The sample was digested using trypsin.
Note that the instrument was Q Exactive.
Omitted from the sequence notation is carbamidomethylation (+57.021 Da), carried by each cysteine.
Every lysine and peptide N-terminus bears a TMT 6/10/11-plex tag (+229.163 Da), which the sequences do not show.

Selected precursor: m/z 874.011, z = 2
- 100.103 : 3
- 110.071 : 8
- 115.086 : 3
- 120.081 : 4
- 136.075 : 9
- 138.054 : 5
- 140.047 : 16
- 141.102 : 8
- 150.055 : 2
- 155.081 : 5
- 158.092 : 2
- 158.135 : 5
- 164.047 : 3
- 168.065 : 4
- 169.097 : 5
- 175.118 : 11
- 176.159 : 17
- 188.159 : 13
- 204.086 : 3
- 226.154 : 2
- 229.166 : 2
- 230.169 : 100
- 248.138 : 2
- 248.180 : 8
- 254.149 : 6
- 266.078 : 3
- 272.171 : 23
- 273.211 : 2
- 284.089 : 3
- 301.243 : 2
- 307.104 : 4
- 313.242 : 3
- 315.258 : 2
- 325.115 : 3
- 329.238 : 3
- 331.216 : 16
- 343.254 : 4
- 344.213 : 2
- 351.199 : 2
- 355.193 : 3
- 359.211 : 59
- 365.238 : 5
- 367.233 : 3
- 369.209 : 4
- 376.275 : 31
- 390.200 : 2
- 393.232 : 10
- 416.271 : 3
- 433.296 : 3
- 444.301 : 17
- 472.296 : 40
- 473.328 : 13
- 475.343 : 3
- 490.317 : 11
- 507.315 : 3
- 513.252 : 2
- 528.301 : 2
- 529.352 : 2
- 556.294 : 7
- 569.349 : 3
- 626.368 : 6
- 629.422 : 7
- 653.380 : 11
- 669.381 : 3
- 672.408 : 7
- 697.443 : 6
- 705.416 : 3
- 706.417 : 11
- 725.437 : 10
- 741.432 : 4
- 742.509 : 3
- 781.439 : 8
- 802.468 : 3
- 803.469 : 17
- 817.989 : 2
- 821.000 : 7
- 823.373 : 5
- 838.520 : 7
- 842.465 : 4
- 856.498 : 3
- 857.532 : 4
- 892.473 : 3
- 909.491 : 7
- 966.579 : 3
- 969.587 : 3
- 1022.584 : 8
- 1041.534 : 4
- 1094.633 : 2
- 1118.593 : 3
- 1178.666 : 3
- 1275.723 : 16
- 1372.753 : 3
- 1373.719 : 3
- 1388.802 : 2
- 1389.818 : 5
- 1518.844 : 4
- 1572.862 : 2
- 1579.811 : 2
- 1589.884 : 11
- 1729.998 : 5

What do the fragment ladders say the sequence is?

In neutral form, the 2+ precursor at m/z 874.011 has a mass of 1746.007 Da.

Starting from water plus a proton (19.018), the y series reads from the C-terminus:
y1 376.275: +357.257 = K(+229.16)
y2 490.317: +114.042 = N
y3 653.380: +163.063 = Y
y4 781.439: +128.059 = Q
y5 909.491: +128.052 = Q
y6 1022.584: +113.093 = L/I
y 1178.666: +156.082 = maybe R, or G + V; order not shown
y 1275.723: +97.057 = P
y 1388.802: +113.079 = L/I
Last y ion to MH+: 358.21 = E with the terminal +229.16

With a proton (1.007) as the starting point, the b ladder from the N-terminus reads:
b1 359.211: +358.204 = E with the terminal +229.16
b2 472.296: +113.085 = L/I
b3 569.349: +97.053 = P
b4 626.368: +57.019 = G
b5 725.437: +99.069 = V
b6 838.520: +113.083 = L/I
b7 966.579: +128.059 = Q
b8 1094.633: +128.054 = Q
MH+ less water exceeds the last b ion by 634.37, corresponding to residues not identified by this step

Record: peptide ELPGVLQQYNK, matched; mass 1746.008 Da, calculated. The ladders do not distinguish L from I.

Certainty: confident, 99%
Assigned peaks: 136.075 is immonium Y | 230.169 is tag ion | 254.149 is PGV internal | 331.216 is a1 | 359.211 is b1 | 367.233 is LPGV internal | 376.275 is y1 | 444.301 is a2 | 472.296 is b2 | 490.317 is y2 | 569.349 is b3 | 626.368 is b4 | 653.380 is y3 | 697.443 is a5 | 725.437 is b5 | 781.439 is y4 | 838.520 is b6 | 892.473 is y5-NH3 | 909.491 is y5 | 966.579 is b7 | 1022.584 is y6 | 1094.633 is b8 | 1178.666 is y8 | 1275.723 is y9 | 1388.802 is y10